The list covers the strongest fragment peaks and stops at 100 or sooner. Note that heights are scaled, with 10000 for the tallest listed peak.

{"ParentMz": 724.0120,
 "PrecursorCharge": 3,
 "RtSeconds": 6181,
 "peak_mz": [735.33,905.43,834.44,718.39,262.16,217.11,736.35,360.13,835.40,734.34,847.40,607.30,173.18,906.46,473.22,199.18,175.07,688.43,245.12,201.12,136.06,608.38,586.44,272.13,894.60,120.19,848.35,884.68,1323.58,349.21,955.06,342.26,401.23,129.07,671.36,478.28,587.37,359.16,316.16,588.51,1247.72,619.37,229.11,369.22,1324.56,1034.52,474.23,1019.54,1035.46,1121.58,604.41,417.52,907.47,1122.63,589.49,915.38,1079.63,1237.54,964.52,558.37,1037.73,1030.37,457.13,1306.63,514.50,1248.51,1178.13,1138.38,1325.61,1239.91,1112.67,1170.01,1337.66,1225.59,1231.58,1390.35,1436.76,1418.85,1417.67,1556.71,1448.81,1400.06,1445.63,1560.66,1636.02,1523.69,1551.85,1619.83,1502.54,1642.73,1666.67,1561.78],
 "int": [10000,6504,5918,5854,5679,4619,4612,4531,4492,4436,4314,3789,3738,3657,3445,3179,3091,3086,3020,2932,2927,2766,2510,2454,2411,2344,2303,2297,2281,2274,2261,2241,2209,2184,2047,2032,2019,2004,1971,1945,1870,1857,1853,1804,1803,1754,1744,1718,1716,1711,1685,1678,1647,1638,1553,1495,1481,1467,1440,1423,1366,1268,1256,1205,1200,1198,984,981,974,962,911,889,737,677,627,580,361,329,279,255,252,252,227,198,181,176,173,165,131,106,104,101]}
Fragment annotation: 349.21 -> y3; 175.07 -> y3^2; 478.28 -> y4; 607.30 -> y5; 735.33 -> y6; 834.44 -> y7; 905.43 -> y8; 1034.52 -> y9; 1121.58 -> y10; 1323.58 -> y12; 1436.76 -> y13; 955.06 -> y17^2; 262.16 -> b2; 359.16 -> b3; 734.34 -> b6; 847.40 -> b7; 129.07 -> y1-H2O; 245.12 -> b2-NH3; 1417.67 -> b13-H2O; 736.35 -> y6 13C; 848.35 -> b7 13C; 1324.56 -> y12 13C
Match: FNPFDLISDSEAVQEETTK, almost certain, 99%
Explained intensity: 38%; Cleavages seen: 12 of 18; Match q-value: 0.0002; Protein: Protein piccolo (Pclo, Q9QYX7); Organism: Mus musculus; Observed mass: 2169.014 Da; Order not fixed by the main ion series: F1-N2, F4-L6, S8-D9, T17-K19

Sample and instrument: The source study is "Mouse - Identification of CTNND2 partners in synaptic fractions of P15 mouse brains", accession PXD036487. The sample derives from Mus musculus. Sample details: strain: Swiss; material: brain synaptic membrane fraction; time: postnatal day 15. The peptides come from proteins digested with trypsin. Fragmentation: HCD; instrument: Orbitrap Fusion. Fragment masses are of low resolution, good to about 0.5 m/z.